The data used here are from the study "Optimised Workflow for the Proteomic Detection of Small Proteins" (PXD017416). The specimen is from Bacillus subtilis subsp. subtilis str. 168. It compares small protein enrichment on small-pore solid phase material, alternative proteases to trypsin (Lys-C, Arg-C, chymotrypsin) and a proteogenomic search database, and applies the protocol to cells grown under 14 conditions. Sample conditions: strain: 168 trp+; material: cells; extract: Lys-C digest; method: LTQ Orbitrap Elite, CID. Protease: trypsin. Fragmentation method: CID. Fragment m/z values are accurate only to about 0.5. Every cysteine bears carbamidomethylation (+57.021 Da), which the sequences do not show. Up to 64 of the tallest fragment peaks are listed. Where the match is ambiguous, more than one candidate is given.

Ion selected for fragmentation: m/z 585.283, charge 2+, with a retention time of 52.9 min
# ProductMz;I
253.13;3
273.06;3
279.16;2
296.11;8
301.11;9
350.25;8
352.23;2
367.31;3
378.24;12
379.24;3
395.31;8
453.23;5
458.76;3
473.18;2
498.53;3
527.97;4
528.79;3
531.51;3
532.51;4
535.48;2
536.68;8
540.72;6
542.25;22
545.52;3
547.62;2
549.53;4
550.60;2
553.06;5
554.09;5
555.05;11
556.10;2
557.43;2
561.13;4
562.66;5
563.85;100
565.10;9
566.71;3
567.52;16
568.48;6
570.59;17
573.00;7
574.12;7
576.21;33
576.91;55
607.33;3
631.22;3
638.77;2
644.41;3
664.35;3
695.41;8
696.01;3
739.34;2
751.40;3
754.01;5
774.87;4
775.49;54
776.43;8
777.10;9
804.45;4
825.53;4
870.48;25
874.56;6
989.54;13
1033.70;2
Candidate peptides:
* [Carbamyl]-HDVPEGIMTK, probability 0.90
Calculated monoisotopic mass: 1168.5547 Da
Matched intensity: 25%
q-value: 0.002
Precursor neutral mass: 1168.551 Da
Order not shown by the fragments: P4-K10
Assigned peaks: 296.11 -> b2, 367.31 -> a3, 378.24 -> b3-NH3, 395.31 -> b3, 576.21 -> parent-H2O++, 775.49 -> y7, 776.43 -> y7 isotope, 874.56 -> y8, 989.54 -> y9